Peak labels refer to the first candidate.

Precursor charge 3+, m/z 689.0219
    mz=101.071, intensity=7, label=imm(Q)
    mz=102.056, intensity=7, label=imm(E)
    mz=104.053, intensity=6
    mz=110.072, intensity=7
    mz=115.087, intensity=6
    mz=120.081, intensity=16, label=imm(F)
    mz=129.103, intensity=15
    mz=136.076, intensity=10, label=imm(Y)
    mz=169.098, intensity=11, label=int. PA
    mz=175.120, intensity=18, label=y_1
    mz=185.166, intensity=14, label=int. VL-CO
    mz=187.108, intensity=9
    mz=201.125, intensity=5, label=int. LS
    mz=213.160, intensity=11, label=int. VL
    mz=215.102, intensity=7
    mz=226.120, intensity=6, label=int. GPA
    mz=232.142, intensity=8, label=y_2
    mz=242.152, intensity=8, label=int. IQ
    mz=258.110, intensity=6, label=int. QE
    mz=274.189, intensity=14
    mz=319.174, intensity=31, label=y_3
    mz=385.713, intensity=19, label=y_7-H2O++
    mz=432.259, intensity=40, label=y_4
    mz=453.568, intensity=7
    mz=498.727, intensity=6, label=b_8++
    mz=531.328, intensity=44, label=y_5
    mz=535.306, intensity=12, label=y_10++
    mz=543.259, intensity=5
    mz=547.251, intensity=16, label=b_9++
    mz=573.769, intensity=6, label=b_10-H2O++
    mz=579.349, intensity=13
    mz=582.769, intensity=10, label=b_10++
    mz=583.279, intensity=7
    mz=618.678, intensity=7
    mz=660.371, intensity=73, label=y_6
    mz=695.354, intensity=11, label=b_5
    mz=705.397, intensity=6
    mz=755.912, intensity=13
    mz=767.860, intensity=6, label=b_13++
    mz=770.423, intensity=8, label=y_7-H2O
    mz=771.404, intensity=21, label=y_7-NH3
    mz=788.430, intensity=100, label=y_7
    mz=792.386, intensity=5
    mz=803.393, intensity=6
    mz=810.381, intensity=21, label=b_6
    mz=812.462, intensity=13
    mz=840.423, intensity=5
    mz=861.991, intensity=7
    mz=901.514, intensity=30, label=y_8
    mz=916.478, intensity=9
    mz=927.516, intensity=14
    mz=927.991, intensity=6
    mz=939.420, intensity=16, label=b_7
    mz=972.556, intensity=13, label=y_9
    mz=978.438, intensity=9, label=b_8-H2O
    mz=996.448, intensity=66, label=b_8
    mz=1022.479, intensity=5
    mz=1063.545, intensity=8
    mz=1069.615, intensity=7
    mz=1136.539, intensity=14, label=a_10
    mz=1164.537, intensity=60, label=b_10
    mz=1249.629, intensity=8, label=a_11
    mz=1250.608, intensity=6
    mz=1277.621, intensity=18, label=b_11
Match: LRYFDDEGPAIQEVLSGR
Posterior probability: 0.99
Modified residues: none; Chemical formula: C91H141N25O30; Precursor error: +7.9 ppm; Explained intensity: 79%; Bonds covered: 13 of 17; Species: Nitratidesulfovibrio vulgaris; Precursor neutral mass: 2064.044 Da; Order not shown by the fragments: L1-D5

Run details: The study covers Nitratidesulfovibrio vulgaris str. Hildenborough and Methanococcus maripaludis S2. Experimental condition: material: whole cells; medium: CCMA medium, anaerobic, 37 °C; time: stationary phase. Cleavage enzyme: trypsin. Data were collected with HCD fragmentation on Orbitrap Exploris 480.